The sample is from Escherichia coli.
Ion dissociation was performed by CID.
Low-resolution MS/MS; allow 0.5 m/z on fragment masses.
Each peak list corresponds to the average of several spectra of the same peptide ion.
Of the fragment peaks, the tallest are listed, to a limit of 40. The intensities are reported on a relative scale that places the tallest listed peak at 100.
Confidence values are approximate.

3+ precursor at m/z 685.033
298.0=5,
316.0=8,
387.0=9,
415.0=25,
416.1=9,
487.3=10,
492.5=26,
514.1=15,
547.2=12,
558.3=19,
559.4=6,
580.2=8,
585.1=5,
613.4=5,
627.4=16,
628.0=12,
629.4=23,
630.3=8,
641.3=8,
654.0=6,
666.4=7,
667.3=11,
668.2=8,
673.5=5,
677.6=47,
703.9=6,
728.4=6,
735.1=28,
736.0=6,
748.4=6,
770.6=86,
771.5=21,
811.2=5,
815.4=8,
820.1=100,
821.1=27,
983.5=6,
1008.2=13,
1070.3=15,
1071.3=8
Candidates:
- C[Pyro-carbamidomethyl]TAVVADVRDPASVAAAIKR (99%)
Mods: cyclised carbamidomethylation on C1 | Calculated mass: 2052.0786 Da | Intensity explained: 78% | Protein: Oxidoreductase UcpA (ucpA, P37440) | Taxon: Escherichia coli | Order not shown by the fragments: C1-A3, R9-D10, P11-A12, A17-R20
Ion assignments:
487.3 y4
558.3 y5
629.4 y6
728.4 y7
815.4 y8
983.5 y10
492.5 y10(2+)
628.0 y12(2+)
677.6 y13(2+)
735.1 y14(2+)
770.6 y15(2+)
820.1 y16(2+)
547.2 y16(3+)
580.2 y17(3+)
316.0 b3
415.0 b4
514.1 b5
585.1 b6
1070.3 b10
748.4 b15(2+)
298.0 b3-H2O
703.9 b14-H2O(2+)
387.0 a4
559.4 y5 isotope
630.3 y6 isotope
1071.3 b10 isotope